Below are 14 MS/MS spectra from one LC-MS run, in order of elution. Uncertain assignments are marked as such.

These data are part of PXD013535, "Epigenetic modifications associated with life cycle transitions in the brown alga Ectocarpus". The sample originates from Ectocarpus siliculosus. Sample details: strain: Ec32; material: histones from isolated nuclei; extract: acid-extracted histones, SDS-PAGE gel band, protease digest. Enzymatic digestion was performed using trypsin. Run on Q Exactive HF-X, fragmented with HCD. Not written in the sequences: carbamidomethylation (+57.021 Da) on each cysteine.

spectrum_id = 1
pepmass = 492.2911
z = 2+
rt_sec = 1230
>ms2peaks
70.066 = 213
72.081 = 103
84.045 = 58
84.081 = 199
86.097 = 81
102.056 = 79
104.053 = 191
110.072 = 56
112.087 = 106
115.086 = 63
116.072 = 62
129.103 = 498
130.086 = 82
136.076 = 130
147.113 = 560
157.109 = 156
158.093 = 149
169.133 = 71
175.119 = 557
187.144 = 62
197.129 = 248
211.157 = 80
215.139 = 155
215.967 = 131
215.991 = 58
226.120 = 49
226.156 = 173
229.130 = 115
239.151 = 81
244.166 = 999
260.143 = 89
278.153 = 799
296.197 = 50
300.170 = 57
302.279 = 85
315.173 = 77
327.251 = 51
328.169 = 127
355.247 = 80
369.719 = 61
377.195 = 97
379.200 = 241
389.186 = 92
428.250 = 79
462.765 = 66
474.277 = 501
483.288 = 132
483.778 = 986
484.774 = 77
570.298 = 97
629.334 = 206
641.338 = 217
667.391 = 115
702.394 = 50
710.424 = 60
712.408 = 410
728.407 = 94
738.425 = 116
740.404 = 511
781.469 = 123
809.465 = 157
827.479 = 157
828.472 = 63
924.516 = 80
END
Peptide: RVVPGSAAAR (95%)
Chemical formula: C41H74N16O12
Theoretical neutral mass: 982.5672 Da
Neutral mass: 982.568 Da
Marked peaks:
imm P 70.066
imm V 72.081
imm R-NH3 112.087
y1-H2O 157.109
y1-NH3 158.093
y1 175.119
y2-NH3 229.130
b2-NH3 239.151
int(VVP) 296.197
y3-NH3 300.170
y7 2+ 315.173
a3 327.251
b3 355.247
b8 2+ 369.719
prec-H2O 2+ 483.288
prec-NH3 2+ 483.778
y7 629.334
b7 667.391
y8 728.407
b8 738.425
a9 781.469
b9 809.465
y9 827.479

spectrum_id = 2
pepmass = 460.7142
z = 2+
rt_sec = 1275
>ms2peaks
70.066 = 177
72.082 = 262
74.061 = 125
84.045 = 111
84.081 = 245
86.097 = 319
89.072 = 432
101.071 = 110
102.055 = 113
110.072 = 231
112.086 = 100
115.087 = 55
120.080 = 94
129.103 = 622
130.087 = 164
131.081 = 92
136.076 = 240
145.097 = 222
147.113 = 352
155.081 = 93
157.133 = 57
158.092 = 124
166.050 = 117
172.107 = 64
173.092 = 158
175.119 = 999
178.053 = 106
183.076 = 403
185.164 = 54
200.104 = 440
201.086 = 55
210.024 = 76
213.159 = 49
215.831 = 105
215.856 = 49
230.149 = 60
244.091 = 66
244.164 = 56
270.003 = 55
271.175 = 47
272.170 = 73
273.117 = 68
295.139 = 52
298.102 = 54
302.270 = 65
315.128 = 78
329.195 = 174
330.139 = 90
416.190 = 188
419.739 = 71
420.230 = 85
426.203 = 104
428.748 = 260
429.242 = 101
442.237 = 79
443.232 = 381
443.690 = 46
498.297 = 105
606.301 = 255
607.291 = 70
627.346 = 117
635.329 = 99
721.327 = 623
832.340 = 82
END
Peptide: AQDYNGPR (95%)
Chemical formula: C38H57N13O14
Theoretical neutral mass: 919.4148 Da
Neutral mass: 919.414 Da
Marked peaks:
imm P 70.066
imm Q-NH3 84.045
imm Q 101.071
imm R-NH3 112.086
imm Y 136.076
int(GP) 155.081
y1-NH3 158.092
a2 172.107
y1 175.119
b2-NH3 183.076
b2 200.104
int(QD) 244.091
y2 272.170
y5-NH3 2+ 295.139
b3-NH3 298.102
b3 315.128
y3 329.195
y7-H2O 2+ 416.190
y4-NH3 426.203
y4 443.232
y5 606.301
y6 721.327

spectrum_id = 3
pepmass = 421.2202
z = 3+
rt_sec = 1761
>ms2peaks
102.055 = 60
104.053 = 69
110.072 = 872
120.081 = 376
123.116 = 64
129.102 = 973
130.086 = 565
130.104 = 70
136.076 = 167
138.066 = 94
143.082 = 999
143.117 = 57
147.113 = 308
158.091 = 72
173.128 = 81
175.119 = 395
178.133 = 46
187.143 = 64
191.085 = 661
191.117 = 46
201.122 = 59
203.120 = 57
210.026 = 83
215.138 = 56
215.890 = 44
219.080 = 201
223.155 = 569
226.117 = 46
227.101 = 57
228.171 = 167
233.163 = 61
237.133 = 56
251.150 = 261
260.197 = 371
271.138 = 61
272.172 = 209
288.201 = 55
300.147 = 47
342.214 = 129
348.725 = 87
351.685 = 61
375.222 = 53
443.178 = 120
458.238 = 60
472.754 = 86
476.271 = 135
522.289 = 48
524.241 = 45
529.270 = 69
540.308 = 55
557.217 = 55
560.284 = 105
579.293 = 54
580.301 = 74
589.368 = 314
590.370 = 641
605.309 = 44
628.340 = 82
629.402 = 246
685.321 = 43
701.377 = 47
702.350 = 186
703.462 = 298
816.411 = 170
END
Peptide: none found
Neutral mass: 1260.639 Da

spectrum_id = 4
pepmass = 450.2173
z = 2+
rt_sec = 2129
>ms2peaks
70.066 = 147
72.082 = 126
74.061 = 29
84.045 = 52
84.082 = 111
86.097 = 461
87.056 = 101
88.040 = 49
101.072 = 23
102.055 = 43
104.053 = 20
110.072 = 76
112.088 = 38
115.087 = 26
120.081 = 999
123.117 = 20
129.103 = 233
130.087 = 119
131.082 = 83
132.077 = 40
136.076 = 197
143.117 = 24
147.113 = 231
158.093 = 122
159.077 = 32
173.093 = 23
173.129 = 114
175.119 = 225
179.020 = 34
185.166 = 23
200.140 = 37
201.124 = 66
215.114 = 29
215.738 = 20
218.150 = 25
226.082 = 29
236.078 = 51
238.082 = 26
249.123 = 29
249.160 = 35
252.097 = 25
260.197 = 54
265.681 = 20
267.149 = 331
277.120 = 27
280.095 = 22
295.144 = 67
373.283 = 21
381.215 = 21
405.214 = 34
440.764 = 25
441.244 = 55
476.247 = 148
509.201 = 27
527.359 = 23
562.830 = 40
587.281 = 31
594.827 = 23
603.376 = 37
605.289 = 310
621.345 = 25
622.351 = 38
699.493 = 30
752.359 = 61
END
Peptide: FFEATER (90%)
Chemical formula: C41H58N10O13
Theoretical neutral mass: 898.4185 Da
Neutral mass: 898.420 Da
Marked peaks:
imm T 74.061
imm E-H2O 84.045
imm E 102.055
imm R-NH3 112.088
imm F 120.081
y1-NH3 158.093
int(AT) 173.093
y1 175.119
int(FE-CO) 249.123
a2 267.149
int(FE) 277.120
b2 295.144
y3 405.214
y4 476.247
y5-H2O 587.281
y5 605.289
y6 752.359

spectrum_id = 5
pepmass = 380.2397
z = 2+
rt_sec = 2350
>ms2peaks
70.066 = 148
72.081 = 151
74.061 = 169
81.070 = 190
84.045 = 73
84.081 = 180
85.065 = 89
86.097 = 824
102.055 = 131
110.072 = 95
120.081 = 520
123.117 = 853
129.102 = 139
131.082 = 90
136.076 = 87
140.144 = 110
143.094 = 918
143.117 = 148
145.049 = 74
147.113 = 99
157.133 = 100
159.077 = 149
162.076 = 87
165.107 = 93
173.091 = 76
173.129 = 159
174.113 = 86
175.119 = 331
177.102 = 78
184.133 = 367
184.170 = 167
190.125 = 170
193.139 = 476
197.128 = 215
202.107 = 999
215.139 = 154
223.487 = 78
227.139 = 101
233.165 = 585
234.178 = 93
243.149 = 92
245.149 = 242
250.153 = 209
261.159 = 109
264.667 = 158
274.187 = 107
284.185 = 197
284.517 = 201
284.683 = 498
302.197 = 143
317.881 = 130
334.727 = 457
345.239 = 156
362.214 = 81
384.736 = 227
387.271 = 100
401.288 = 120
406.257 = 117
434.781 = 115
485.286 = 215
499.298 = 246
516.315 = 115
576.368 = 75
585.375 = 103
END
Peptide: unknown
Neutral mass: 758.465 Da

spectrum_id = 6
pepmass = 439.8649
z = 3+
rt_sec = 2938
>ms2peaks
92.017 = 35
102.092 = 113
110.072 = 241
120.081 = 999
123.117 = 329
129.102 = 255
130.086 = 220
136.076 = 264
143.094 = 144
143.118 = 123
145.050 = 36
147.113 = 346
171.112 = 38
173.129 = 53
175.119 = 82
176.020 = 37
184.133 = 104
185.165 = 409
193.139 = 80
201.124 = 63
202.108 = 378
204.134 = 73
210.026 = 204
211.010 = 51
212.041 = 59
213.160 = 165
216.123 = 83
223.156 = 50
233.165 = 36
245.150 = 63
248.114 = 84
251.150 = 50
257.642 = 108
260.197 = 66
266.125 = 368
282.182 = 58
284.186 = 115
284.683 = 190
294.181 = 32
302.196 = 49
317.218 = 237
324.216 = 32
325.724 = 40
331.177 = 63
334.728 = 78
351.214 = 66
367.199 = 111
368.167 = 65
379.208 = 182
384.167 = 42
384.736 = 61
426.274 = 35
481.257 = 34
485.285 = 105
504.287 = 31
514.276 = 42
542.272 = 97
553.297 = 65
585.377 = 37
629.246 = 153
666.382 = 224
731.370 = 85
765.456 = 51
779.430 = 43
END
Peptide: no reliable match
Neutral mass: 1316.573 Da

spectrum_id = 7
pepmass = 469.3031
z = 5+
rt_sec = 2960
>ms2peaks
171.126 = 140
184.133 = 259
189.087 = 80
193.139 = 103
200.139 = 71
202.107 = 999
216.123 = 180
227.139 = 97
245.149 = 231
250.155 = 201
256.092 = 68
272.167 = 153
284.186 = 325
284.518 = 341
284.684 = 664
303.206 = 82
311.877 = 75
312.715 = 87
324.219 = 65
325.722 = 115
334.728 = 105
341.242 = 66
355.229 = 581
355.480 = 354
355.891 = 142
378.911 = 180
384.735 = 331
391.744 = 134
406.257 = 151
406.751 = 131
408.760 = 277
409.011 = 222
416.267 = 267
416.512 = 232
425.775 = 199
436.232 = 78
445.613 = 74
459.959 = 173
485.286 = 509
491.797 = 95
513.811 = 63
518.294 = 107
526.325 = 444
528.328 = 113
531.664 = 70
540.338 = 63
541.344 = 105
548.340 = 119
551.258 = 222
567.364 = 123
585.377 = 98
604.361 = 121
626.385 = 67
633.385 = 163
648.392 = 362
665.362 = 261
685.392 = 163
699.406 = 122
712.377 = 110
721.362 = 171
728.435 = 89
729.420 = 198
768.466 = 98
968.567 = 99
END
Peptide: no reliable match
Neutral mass: 2341.479 Da

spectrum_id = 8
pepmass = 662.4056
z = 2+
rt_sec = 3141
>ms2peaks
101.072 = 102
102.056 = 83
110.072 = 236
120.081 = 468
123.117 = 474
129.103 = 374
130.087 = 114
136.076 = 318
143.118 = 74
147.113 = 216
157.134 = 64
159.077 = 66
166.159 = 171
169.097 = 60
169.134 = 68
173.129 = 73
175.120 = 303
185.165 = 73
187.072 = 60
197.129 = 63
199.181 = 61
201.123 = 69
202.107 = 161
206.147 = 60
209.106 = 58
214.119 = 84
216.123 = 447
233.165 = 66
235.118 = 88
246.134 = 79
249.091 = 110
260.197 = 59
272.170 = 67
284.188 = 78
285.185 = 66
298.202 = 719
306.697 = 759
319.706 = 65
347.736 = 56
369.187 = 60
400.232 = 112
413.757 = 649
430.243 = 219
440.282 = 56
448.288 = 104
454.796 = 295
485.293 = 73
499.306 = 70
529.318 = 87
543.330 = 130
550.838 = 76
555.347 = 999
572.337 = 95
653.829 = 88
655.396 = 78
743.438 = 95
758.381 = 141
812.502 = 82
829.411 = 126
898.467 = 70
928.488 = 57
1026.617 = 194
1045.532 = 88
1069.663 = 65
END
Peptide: no confident match
Neutral mass: 1322.797 Da

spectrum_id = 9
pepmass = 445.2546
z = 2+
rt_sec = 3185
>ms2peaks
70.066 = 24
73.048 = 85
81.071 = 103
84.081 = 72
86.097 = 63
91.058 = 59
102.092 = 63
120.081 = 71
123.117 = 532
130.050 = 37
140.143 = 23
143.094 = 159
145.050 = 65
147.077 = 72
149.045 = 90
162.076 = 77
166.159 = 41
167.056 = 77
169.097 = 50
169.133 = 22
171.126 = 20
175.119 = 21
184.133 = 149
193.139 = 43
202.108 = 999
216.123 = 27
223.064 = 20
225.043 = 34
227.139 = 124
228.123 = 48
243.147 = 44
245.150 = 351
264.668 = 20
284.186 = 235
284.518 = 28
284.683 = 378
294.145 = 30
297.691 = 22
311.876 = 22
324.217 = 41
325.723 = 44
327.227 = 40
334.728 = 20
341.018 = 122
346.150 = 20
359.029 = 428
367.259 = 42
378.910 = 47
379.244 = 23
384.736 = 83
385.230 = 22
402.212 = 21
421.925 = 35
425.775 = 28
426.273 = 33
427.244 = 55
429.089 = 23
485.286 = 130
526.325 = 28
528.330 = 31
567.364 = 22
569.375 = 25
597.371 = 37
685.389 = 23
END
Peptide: not identified
Neutral mass: 888.495 Da

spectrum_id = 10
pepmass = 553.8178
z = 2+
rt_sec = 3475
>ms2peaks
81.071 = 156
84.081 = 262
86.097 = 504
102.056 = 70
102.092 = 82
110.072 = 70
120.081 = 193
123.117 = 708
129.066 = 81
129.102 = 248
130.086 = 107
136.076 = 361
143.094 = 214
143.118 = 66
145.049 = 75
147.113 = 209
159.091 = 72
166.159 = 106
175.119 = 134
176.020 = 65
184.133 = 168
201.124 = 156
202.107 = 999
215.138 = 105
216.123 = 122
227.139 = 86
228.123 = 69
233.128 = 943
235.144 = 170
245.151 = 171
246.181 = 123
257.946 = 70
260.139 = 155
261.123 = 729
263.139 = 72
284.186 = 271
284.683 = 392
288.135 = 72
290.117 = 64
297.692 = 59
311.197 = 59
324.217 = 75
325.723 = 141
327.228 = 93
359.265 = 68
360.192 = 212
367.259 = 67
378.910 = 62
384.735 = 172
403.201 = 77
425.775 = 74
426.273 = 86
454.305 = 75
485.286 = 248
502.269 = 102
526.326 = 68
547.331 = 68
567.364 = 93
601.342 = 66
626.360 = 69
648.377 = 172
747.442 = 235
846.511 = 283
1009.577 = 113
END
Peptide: no confident match
Neutral mass: 1105.621 Da

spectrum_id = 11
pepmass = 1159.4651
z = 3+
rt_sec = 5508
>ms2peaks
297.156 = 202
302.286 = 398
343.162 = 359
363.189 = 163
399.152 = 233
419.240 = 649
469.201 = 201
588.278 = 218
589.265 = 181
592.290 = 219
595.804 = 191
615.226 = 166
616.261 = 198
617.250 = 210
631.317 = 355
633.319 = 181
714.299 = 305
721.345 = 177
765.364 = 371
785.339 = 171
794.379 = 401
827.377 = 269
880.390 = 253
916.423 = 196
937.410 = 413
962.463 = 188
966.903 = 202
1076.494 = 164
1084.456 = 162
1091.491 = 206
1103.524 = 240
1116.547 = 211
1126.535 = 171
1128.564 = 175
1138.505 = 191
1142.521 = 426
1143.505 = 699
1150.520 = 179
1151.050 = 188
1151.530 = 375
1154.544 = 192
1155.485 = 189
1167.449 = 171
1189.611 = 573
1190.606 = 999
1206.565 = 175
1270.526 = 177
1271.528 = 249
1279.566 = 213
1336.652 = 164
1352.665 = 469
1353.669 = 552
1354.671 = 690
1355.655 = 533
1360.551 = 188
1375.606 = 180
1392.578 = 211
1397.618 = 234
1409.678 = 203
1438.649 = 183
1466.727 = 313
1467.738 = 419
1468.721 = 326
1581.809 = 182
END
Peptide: unassigned
Neutral mass: 3475.373 Da

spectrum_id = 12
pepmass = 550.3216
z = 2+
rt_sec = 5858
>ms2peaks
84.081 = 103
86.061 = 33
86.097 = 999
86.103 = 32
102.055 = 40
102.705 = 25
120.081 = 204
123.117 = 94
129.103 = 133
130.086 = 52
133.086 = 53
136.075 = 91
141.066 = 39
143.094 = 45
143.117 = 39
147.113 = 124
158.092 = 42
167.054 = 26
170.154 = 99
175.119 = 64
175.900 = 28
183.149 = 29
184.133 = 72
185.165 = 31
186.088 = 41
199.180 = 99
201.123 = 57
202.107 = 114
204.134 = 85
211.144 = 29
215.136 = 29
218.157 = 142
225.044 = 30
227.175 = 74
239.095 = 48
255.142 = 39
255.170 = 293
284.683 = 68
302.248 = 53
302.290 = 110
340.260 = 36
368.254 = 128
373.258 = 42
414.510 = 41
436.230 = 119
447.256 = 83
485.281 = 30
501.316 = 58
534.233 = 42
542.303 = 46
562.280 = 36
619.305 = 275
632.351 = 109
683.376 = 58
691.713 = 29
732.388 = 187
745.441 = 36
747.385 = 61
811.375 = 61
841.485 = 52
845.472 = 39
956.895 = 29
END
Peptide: unknown
Neutral mass: 1098.629 Da

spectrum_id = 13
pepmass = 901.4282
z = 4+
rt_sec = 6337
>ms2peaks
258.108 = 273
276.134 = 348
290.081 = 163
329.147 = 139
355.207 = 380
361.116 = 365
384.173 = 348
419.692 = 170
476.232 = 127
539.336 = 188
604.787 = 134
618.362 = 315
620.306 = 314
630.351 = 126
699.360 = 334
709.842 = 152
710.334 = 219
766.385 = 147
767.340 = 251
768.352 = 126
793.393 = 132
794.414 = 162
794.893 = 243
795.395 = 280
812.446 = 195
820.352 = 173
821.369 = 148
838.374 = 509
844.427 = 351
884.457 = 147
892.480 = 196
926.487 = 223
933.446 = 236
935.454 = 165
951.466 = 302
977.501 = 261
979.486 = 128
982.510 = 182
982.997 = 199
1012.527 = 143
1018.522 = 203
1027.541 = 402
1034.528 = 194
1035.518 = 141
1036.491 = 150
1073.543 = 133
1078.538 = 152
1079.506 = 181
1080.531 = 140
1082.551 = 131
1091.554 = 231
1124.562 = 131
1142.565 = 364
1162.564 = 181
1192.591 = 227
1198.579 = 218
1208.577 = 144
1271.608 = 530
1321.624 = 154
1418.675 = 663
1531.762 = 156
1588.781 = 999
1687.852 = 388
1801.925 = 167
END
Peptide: unknown
Neutral mass: 3601.684 Da

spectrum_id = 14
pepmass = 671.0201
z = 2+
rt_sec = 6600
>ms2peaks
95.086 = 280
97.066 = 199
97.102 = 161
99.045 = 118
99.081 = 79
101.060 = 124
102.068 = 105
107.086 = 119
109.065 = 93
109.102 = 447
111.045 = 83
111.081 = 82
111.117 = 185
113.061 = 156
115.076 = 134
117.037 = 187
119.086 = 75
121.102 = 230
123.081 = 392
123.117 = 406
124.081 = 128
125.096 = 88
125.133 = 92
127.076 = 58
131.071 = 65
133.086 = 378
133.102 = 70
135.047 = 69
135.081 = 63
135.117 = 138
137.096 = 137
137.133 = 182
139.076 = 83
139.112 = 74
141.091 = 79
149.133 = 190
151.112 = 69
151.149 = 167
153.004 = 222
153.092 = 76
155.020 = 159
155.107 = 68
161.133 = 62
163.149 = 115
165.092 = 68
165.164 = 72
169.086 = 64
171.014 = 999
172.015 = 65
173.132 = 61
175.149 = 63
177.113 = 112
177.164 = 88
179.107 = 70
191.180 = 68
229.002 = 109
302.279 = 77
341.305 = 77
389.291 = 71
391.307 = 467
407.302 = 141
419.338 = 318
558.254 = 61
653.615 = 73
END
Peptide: not identified
Neutral mass: 1340.026 Da